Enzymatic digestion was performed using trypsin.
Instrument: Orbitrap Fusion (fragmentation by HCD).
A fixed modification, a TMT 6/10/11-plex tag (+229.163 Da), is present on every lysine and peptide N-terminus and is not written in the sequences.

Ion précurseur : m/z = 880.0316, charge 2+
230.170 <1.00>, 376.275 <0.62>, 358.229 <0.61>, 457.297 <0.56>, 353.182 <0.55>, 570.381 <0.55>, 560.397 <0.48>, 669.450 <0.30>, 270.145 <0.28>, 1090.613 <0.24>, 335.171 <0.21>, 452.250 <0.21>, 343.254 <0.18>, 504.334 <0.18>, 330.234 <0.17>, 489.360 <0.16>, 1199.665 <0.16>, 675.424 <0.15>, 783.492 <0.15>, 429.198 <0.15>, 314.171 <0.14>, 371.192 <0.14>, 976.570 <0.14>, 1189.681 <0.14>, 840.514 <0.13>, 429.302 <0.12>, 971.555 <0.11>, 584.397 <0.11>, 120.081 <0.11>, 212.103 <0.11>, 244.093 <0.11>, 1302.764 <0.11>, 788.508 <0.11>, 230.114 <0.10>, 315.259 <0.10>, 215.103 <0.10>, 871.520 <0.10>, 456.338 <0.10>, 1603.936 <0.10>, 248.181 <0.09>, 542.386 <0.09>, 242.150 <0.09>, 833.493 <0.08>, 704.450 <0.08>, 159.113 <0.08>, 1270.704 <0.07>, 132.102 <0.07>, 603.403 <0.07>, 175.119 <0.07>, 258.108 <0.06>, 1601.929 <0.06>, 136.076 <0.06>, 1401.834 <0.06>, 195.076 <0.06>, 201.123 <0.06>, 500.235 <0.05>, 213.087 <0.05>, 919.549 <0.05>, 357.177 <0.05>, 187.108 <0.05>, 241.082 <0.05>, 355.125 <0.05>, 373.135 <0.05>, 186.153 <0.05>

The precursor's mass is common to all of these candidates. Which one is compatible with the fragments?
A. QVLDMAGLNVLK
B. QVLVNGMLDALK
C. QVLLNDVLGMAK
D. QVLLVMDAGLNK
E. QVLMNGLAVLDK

Answer: B

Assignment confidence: 0.99
Peak annotations:
m/z 230.170: cleaved tag
m/z 376.275: y1
m/z 358.229: b1
m/z 457.297: b2
m/z 570.381: b3
m/z 560.397: y3
m/z 669.450: b4
m/z 1090.613: y8
m/z 330.234: a1
m/z 489.360: y2
m/z 1199.665: b9
m/z 675.424: y4
m/z 783.492: b5
m/z 976.570: y7
m/z 1189.681: y9
m/z 840.514: b6
m/z 429.302: a2
m/z 971.555: b7
m/z 1302.764: y10
m/z 788.508: y5
m/z 871.520: precursor-NH3++
m/z 542.386: a3
m/z 1270.704: b10
m/z 1401.834: y11
m/z 919.549: y6